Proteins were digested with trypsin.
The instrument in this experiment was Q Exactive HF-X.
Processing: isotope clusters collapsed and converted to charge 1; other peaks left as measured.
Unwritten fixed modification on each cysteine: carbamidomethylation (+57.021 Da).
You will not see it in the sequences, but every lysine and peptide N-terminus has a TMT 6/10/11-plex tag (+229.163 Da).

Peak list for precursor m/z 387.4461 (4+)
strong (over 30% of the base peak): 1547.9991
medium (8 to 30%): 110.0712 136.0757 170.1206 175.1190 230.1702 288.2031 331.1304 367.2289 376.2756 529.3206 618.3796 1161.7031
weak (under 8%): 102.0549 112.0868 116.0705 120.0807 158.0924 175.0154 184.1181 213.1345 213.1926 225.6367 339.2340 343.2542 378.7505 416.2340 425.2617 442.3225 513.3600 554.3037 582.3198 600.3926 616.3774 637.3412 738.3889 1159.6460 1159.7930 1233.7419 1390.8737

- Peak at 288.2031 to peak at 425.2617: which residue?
  The gap is 137.0586, which matches histidine (H), residue mass 137.0589.

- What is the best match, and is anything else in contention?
  HTNYTM(+15.99)EHIR [0.99]

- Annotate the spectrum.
  102.0549 imm E, 110.0712 imm H, 112.0868 imm R-NH3, 136.0757 imm Y, 158.0924 y1-NH3, 175.1190 y1, 184.1181 b1^2, 213.1345 y3^2, 225.6367 b2-H2O^2, 230.1702 whole tag, 288.2031 y2, 339.2340 a1, 367.2289 b1, 425.2617 y3, 554.3037 y4, 582.3198 b3, 637.3412 y5-CH4SO, 738.3889 y6-CH4SO

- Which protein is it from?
  Alpha-actinin-1 (ACTN1, P12814), residues 705 to 714 (other genes whose proteins hold it: 2).

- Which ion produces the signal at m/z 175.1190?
  The annotation at m/z 175.1190 is y1, which stands for the last residue (R), charge 1+.

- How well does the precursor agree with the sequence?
  With a calculated m/z of 387.4463, the error comes to -0.5 ppm.

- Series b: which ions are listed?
  b1 and b3.